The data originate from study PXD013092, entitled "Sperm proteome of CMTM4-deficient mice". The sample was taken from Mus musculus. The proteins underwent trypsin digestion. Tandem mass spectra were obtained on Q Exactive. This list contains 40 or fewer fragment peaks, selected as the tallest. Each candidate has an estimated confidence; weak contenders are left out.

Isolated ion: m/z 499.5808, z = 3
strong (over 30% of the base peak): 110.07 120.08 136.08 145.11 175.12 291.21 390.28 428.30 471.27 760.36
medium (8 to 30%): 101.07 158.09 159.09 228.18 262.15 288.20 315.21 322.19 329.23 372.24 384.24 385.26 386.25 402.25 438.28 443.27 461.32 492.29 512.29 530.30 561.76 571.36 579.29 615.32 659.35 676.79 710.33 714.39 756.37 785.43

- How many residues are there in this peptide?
  Number of residues: 11.

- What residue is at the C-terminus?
  R, arginine.

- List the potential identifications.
  [iTRAQ4plex]-GISQEQMQEFR
Confidence in the match: very high

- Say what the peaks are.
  {"101.07": "Q immonium", "120.08": "F immonium", "145.11": "intact tag", "158.09": "y1-NH3", "175.12": "y1", "315.21": "b2", "322.19": "y2", "384.24": "b3-H2O", "402.25": "b3", "512.29": "b4-H2O", "530.30": "b4", "579.29": "y4", "659.35": "b5", "710.33": "y5"}

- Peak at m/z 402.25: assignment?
  m/z 402.25 = b3; the first 3 residues (GIS), charge 1+.

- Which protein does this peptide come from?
  Alpha-actinin-4 (Actn4, P57780), residues 762 to 772.